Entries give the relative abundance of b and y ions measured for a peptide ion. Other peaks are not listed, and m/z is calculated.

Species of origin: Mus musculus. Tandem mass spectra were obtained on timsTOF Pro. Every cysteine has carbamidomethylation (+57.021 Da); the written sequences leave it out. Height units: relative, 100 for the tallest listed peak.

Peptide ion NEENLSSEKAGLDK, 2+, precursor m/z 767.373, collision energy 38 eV
373.135 100.0 b3
432.245 68.8 y4
487.178 54.8 b4
503.282 30.1 y5
600.262 61.3 b5
631.377 35.5 y6
687.294 69.9 b6
760.420 47.3 y7
847.452 25.8 y8
934.484 89.3 y9
1047.568 65.6 y10
1102.501 38.7 b10

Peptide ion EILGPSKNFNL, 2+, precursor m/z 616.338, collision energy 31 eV
356.218 16.9 b3
413.239 47.2 b4
635.351 47.9 y5
722.383 38.0 y6
819.436 100.0 y7
839.462 48.6 b8
876.457 98.6 y8
986.531 28.2 b9
989.541 33.8 y9
1100.573 74.7 b10
1102.625 39.4 y10

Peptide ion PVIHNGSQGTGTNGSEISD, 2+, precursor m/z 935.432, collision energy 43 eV
334.161 95.6 y3
447.271 86.7 b4
463.203 60.0 y4
550.235 26.7 y5
561.314 62.2 b5
607.257 48.9 y6
618.336 65.6 b6
705.368 100.0 b7
721.300 70.0 y7
822.348 50.0 y8
833.426 80.0 b8
879.369 64.5 y9
890.448 73.3 b9
980.417 61.1 y10
991.496 74.5 b10
1037.438 68.9 y11
1048.517 13.3 b11

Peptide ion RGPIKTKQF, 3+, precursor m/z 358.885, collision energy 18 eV
326.195 90.7 y5++
382.737 16.9 y6++
391.256 38.1 b7++
422.240 39.0 y3
424.267 81.3 b4
455.285 100.0 b8++
523.287 63.6 y4
552.362 68.7 b5
651.382 29.7 y5
764.466 42.4 y6

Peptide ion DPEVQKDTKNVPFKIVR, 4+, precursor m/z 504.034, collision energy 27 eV
515.366 81.3 y4
521.264 64.0 b9++
662.435 61.3 y5
697.352 25.3 b6
759.488 100.0 y6
812.378 48.0 b7
858.556 25.3 y7
972.599 24.0 y8

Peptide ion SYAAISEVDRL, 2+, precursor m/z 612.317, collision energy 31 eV
322.140 60.9 b3
393.177 100.0 b4
403.230 20.4 y3
502.298 18.6 y4
506.261 22.7 b5
593.293 11.8 b6
631.341 22.2 y5
718.373 96.7 y6
722.336 14.6 b7
821.404 21.2 b8
831.457 53.4 y7
902.494 42.3 y8
973.531 37.8 y9
1092.532 2.8 b10

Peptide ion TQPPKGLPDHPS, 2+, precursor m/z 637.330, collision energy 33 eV
552.241 65.7 y5
665.325 60.0 y6
722.420 45.7 b7
934.499 74.3 b9
947.495 41.4 y9
1044.547 52.9 y10
1071.558 100.0 b10